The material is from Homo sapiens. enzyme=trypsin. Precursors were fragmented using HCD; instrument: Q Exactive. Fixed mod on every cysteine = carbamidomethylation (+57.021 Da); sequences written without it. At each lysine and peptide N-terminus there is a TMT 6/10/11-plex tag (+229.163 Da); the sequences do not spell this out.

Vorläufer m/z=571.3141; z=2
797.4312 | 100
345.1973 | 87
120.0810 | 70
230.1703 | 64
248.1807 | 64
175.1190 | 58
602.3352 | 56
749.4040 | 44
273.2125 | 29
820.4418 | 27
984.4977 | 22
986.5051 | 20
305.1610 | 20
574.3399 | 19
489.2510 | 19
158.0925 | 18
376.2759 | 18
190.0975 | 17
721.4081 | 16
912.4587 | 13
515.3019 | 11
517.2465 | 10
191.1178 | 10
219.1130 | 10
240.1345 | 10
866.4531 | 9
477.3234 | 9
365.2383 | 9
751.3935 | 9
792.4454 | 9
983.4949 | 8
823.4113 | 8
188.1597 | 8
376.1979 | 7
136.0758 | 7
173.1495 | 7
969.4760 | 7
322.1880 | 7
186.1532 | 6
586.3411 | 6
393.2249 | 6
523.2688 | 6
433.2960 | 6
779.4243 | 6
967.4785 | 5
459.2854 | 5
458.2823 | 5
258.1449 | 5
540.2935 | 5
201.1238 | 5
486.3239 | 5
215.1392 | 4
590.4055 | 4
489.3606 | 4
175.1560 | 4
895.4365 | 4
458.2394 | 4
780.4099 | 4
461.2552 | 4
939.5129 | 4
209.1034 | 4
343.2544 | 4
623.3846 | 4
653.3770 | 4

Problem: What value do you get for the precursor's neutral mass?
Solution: 1140.614 Da, found by subtracting 1.00728 from the m/z and multiplying the difference by 2.

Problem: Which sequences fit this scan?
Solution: N(deam)GSLFAFR (almost certain)

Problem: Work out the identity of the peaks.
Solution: 120.0810 imm F, 158.0925 y1-17, 175.1190 y1, 191.1178 internal FA-28, 201.1238 internal SL, 219.1130 internal FA, 230.1703 cleaved tag, 240.1345 internal GSL-18, 258.1449 internal GSL, 305.1610 y2-17, 322.1880 y2, 345.1973 b1, 376.1979 y3-17, 393.2249 y3, 461.2552 a3, 489.2510 b3, 523.2688 y4-17, 540.2935 y4, 574.3399 a4, 602.3352 b4, 653.3770 y5, 721.4081 a5, 749.4040 b5, 779.4243 y7-18, 780.4099 y7-17, 792.4454 a6, 797.4312 y7, 820.4418 b6